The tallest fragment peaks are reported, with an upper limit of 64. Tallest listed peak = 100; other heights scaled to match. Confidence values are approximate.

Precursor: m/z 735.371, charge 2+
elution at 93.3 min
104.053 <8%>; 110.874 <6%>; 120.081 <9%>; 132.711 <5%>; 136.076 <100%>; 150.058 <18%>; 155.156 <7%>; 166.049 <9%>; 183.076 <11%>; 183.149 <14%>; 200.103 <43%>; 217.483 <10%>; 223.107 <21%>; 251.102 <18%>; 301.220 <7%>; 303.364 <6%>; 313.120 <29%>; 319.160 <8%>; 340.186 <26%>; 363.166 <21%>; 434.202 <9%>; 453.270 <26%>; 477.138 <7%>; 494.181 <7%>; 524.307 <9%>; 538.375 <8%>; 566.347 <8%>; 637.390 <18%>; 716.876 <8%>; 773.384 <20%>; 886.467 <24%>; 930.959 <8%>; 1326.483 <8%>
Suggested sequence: AQYAPIELIASYM
Assignment confidence: 99%
Modified residues: none | Elemental formula: C68H104N14O20S | Monoisotopic mass: 1468.7272 Da | Share of listed intensity explained: 73% | Bond coverage: 7 of 12 | Protein match: Putative immunoreactive 43 kDa antigen PG32 (PBR_2501, D8DZE1) | Order not fixed by the main ion series: A1-Q2, P5-E7, I9-S11
Matched peaks:
* 104.053 = imm M
* 136.076 = imm Y
* 150.058 = y1
* 183.076 = b2-NH3
* 200.103 = b2
* 223.107 = internal SY-CO
* 251.102 = internal SY
* 313.120 = y2
* 340.186 = internal PIE
* 363.166 = b3
* 434.202 = b4
* 453.270 = internal PIEL
* 637.390 = internal PIELIA
* 773.384 = b7
* 886.467 = b8

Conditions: Source organism: Segatella baroniae B14. Conditions of this sample: strain: B14; material: cells; medium: M2-B. Protein cleavage by trypsin. Measured on Q Exactive HF (HCD).